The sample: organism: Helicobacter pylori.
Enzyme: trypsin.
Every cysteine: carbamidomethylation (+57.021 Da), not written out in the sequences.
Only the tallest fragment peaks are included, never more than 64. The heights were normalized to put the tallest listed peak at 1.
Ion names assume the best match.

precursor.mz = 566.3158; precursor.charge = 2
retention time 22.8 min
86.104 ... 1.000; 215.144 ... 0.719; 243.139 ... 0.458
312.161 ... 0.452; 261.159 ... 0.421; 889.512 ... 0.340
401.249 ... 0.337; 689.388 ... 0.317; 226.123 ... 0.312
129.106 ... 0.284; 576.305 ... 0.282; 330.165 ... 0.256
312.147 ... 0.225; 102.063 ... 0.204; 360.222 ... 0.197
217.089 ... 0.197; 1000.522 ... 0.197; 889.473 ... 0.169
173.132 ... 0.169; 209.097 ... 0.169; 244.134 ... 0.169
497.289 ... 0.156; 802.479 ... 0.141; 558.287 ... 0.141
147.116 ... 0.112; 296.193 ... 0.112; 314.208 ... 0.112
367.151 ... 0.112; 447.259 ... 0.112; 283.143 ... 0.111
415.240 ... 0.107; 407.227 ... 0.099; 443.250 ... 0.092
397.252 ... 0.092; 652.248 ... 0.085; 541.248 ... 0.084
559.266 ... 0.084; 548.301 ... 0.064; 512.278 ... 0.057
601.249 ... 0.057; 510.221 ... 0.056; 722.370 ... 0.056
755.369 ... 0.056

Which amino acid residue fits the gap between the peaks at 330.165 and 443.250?
For a gap of 113.085, the match is leucine or isoleucine (L/I), with residue mass 113.084.

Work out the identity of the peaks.
a2	215.144
b2	243.139
b3-H2O	312.161
y2	261.159
y8	889.512
y6	689.388
y1-H2O	129.106
y5	576.305
b3	330.165
y3	360.222
y9-H2O	1000.522
y2-NH3	244.134
y7	802.479
y5-H2O	558.287
y1	147.116
internal SLL	314.208
y4	447.259
b4	443.250
y5-NH3	559.266

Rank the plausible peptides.
IESLLESVNK
Assignment confidence: 99%

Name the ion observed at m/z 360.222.
The signal at m/z 360.222 is annotated y3: the last 3 residues (VNK), charge 1+.

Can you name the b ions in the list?
b2, b3 and b4.